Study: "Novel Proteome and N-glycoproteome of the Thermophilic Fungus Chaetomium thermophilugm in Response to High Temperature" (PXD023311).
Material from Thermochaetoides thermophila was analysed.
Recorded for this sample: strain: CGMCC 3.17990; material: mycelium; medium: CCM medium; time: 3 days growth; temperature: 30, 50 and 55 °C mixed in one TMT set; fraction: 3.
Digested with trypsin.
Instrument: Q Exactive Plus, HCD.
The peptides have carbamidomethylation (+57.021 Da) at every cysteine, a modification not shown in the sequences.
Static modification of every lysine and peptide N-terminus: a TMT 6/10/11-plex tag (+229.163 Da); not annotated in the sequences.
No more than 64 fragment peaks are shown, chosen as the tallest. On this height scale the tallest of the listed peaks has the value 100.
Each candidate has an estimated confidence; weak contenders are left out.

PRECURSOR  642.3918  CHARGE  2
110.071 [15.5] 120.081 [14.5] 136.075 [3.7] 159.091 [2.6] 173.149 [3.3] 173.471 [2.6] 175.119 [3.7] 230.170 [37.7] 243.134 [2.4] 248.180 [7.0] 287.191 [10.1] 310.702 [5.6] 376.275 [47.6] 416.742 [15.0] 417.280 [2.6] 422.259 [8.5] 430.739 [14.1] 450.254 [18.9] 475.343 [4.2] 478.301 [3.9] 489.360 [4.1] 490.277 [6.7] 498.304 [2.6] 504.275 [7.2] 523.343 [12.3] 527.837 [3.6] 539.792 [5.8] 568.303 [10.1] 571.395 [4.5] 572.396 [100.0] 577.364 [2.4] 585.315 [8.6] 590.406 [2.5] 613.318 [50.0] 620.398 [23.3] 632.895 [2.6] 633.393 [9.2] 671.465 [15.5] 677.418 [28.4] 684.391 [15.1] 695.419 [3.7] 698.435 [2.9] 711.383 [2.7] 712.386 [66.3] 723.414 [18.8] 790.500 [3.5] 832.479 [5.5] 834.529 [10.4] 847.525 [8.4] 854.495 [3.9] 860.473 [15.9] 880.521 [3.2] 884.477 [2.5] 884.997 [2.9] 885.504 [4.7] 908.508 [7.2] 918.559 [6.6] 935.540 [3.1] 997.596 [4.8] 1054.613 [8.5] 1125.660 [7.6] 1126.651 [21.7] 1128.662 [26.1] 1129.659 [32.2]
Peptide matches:
#1 GYYVPVK (0.99)
Modifications: only the fixed ones | Chemical formula: C57[13C]8H100N10[15N]2O14 | Theoretical neutral mass: 1282.7691 Da | Mass error: -0.0 ppm | Intensity explained: 49% | Bond coverage: 6 of 6 | Protein's organism: Chaetomium thermophilum | Neutral mass: 1282.769 Da | Stretches of unproven order: none
Fragment assignments:
110.071 [15.5] [unknown] 120.081 [14.5] [unknown] 136.075 [3.7] [imm Y] 159.091 [2.6] [unknown] 173.149 [3.3] [unknown] 173.471 [2.6] [unknown] 175.119 [3.7] [unknown] 230.170 [37.7] [whole tag] 243.134 [2.4] [unknown] 248.180 [7.0] [unknown] 287.191 [10.1] [b1] 310.702 [5.6] [unknown] 376.275 [47.6] [y1] 416.742 [15.0] [unknown] 417.280 [2.6] [unknown] 422.259 [8.5] [a2] 430.739 [14.1] [unknown] 450.254 [18.9] [b2] 475.343 [4.2] [y2] 478.301 [3.9] [unknown] 489.360 [4.1] [unknown] 490.277 [6.7] [unknown] 498.304 [2.6] [unknown] 504.275 [7.2] [unknown] 523.343 [12.3] [unknown] 527.837 [3.6] [unknown] 539.792 [5.8] [unknown] 568.303 [10.1] [unknown] 571.395 [4.5] [unknown] 572.396 [100.0] [y3] 577.364 [2.4] [unknown] 585.315 [8.6] [unknown] 590.406 [2.5] [unknown] 613.318 [50.0] [b3] 620.398 [23.3] [unknown] 632.895 [2.6] [unknown] 633.393 [9.2] [unknown] 671.465 [15.5] [y4] 677.418 [28.4] [unknown] 684.391 [15.1] [a4] 695.419 [3.7] [unknown] 698.435 [2.9] [unknown] 711.383 [2.7] [unknown] 712.386 [66.3] [b4] 723.414 [18.8] [unknown] 790.500 [3.5] [unknown] 832.479 [5.5] [unknown] 834.529 [10.4] [y5] 847.525 [8.4] [unknown] 854.495 [3.9] [unknown] 860.473 [15.9] [unknown] 880.521 [3.2] [unknown] 884.477 [2.5] [unknown] 884.997 [2.9] [unknown] 885.504 [4.7] [unknown] 908.508 [7.2] [b6] 918.559 [6.6] [unknown] 935.540 [3.1] [unknown] 997.596 [4.8] [y6] 1054.613 [8.5] [unknown] 1125.660 [7.6] [unknown] 1126.651 [21.7] [unknown] 1128.662 [26.1] [unknown] 1129.659 [32.2] [unknown]